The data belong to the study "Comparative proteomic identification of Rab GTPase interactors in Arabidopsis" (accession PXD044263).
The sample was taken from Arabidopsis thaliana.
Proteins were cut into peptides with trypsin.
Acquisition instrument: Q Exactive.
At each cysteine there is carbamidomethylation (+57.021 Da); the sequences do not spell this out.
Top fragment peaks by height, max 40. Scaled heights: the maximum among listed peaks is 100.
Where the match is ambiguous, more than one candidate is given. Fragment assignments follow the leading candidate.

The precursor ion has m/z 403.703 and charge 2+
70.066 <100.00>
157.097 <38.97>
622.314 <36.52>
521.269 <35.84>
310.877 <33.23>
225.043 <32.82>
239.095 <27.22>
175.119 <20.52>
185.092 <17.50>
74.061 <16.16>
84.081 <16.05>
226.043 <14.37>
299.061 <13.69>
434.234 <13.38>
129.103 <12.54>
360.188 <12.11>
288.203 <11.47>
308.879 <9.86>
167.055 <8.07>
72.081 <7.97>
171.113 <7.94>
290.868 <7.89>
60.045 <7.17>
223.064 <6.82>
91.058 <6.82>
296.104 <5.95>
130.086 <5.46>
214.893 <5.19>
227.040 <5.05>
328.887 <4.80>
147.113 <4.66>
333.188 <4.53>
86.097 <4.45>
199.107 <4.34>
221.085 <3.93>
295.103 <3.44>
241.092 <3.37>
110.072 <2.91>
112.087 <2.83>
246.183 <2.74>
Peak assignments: 70.066 (immonium P), 157.097 (a2), 622.314 (y6), 521.269 (y5), 175.119 (y1), 185.092 (b2), 74.061 (immonium T), 434.234 (y4), 360.188 (y7++), 171.113 (internal PT-CO), 60.045 (a1), 333.188 (y3), 199.107 (internal PT), 112.087 (immonium R-NH3)
Likeliest peptide: SPTSTASR
Match confidence: confident, 99%
Runners-up: none in contention
Mods: none
Monoisotopic mass: 805.3930 Da
Bonds covered: 6 of 7
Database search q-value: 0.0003
Residues whose order the peaks leave open: A6-S7